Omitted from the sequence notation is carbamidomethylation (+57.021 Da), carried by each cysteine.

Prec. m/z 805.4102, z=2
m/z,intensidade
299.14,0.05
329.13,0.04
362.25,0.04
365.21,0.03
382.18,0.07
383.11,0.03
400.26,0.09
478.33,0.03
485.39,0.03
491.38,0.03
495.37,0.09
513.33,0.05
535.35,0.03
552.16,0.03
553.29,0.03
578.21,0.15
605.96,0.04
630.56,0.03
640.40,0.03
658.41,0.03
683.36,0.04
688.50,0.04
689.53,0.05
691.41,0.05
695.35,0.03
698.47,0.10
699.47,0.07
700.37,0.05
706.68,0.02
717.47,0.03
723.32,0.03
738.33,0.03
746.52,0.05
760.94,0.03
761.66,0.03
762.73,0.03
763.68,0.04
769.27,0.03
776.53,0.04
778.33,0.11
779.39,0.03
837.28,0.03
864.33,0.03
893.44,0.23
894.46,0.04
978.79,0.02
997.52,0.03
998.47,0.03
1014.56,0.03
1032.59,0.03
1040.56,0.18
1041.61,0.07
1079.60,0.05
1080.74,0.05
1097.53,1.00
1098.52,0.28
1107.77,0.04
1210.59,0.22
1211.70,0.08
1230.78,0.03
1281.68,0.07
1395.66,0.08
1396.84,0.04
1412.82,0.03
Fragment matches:
b3+	329.13
y3+	362.25
b4-H2O+	382.18
b4+	400.26
a5+	485.39
y4+	491.38
b5-H2O+	495.37
b5+	513.33
b6-NH3+	553.29
y5+	578.21
y11++	605.96
y6+	691.41
y13++	698.47
b7+	717.47
y7+	778.33
y7+ isotope	779.39
y8+	893.44
y8+ isotope	894.46
b10-H2O+	1014.56
b10+	1032.59
y9+	1040.56
y9+ isotope	1041.61
y10-H2O+	1079.60
y10+	1097.53
y10+ isotope	1098.52
y11+	1210.59
y11+ isotope	1211.70
y12+	1281.68
y13+	1395.66
y13+ isotope	1396.84
Proposed sequence: TINAIGFDSLSESQK
Match probability: 0.99
Modifications: none | Elemental formula: C69H112N18O26 | Precursor error: +3.9 ppm | Bond coverage: 11 of 14 | Protein match: Lipoprotein (mhp502, Q600F3) | Organism: Mesomycoplasma hyopneumoniae | Measured neutral mass: 1608.806 Da

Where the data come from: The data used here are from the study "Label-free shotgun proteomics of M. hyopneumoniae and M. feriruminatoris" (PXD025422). Species in the dataset: Mesomycoplasma hyopneumoniae 232 and Mycoplasma feriruminatoris. Recorded for this sample: strain: 232; material: cells; medium: Hayflick medium without glucose with 0.5% sodium pyruvate; time: 48 h growth. Enzymatic digestion was performed using trypsin. Note that the data were acquired on LTQ Orbitrap Velos with CID fragmentation. Fragment masses are of low resolution, good to about 0.5 m/z.